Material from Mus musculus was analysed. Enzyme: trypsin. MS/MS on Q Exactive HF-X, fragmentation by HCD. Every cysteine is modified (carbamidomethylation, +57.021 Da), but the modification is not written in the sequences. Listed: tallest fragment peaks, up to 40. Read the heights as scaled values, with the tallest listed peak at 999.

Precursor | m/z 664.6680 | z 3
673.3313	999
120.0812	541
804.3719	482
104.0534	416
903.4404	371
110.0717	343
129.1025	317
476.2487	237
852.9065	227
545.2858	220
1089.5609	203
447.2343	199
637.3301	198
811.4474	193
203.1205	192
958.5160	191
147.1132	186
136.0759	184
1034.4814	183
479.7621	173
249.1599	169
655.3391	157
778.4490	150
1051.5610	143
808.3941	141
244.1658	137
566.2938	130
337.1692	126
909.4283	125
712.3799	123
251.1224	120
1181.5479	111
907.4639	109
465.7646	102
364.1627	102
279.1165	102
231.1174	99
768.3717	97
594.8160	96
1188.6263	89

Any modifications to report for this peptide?
None.

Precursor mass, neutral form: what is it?
The calculation (m/z − 1.00728) × 3 returns 1990.982 Da.

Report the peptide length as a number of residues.
Its length is 16 residues.

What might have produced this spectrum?
1. GKHFELVFMVMPEHYK - very strong

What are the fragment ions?
104.0534 imm(M)
110.0717 imm(H)
120.0812 imm(F)
129.1025 y1-H2O
136.0759 imm(Y)
147.1132 y1
203.1205 int(MV-CO)
231.1174 int(MV)
251.1224 int(FM-CO)
279.1165 int(FM)
337.1692 y5++
364.1627 int(PEH)
447.2343 y3
479.7621 b8++
545.2858 b9++
594.8160 b10++
673.3313 y5
712.3799 b6
804.3719 y6
811.4474 b7
903.4404 y7
958.5160 b8
1034.4814 y8
1089.5609 b9
1181.5479 y9
1188.6263 b10

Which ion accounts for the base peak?
Ion: y5. m/z: 673.3313. Corresponds to the last 5 residues (PEHYK), charge 1+.